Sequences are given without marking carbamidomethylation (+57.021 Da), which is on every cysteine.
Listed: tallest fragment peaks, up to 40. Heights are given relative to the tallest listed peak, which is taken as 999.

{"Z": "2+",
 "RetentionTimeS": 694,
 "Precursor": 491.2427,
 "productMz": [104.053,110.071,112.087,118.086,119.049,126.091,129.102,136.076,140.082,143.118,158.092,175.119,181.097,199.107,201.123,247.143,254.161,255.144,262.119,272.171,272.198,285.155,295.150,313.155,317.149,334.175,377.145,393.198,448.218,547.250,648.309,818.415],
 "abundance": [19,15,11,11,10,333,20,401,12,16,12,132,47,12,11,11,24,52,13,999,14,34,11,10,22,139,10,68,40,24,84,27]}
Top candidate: YK[+42.0106]NFDPR
Assignment confidence: confident
Formula: C45H64N12O13
Error: -0.7 ppm
Matched intensity: 90%
Bonds covered: 5 of 6
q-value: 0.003
Protein: Citrate synthase (citA, Q9R339)
Location: 310-316
Termini: one end was not made by the enzyme
Order not fixed by the main ion series: F4-D5
Annotated peaks:
mz,ion
175.119,y1
272.171,y2
648.309,y5
818.415,y6
334.175,b2
448.218,b3
158.092,y1-NH3
254.161,y2-H2O
255.144,y2-NH3
317.149,b2-NH3
262.119,int NF
285.155,int K[+42.0106]N
377.145,int NFD
547.250,int K[+42.0106]NFD
112.087,Imm-R-NH3
126.091,Imm-K(ac)-NH3
136.076,Imm-Y
143.118,Imm-K(ac)

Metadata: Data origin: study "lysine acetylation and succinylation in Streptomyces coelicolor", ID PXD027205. Sample source (organism): Streptomyces coelicolor. The study maps lysine acetylation and succinylation in Streptomyces coelicolor and tests how deleting the sirtuin-type deacylases CobB1 and CobB2 changes them. Wild type was profiled for the acetylome, and wild type, ∆SccobB1 and ∆SccobB2 were quantified in three biological replicates after antibody enrichment of acetylated or succinylated peptides. Sample conditions: strain: M145; material: mycelium cells; medium: TSB with 50 mM glucose; time: log phase, 2 days. Digested with trypsin. Instrument and fragmentation method: Q Exactive HF-X, HCD.